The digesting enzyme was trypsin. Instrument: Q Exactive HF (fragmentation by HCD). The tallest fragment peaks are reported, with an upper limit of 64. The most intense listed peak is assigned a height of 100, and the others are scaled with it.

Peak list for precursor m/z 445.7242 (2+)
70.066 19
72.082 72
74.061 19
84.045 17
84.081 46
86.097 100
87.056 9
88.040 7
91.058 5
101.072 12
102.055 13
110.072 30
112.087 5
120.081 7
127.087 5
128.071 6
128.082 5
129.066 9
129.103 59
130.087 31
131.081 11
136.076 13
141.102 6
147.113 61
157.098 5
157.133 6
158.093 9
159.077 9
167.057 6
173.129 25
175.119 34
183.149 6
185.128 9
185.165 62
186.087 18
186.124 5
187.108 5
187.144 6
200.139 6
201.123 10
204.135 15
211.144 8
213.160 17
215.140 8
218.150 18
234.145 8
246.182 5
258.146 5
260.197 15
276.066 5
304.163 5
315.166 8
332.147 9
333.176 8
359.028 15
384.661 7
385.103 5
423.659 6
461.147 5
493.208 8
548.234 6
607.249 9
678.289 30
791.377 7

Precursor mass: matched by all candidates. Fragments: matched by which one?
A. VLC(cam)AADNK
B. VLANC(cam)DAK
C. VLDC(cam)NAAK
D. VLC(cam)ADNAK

Option B, VLANC(cam)DAK. How many b and y ions does each candidate match? 4 for A, 8 for B, 5 for C and 5 for D.

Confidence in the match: 99%
Assignments: 72.082 is Imm-V, 84.081 is Imm-K-NH3, 86.097 is Imm-L/I, 87.056 is Imm-N, 88.040 is Imm-D, 129.103 is y1-H2O, 130.087 is y1-NH3, 147.113 is y1, 157.133 is int(LA-CO), 158.093 is int(AN-CO), 185.128 is int(LA), 185.165 is a2, 186.087 is int(AN), 200.139 is y2-H2O, 201.123 is y2-NH3, 213.160 is b2, 218.150 is y2, 276.066 is int(C(cam)D), 315.166 is y3-H2O, 333.176 is y3, 461.147 is int(ANC(cam)D), 493.208 is y4, 607.249 is y5, 678.289 is y6, 791.377 is y7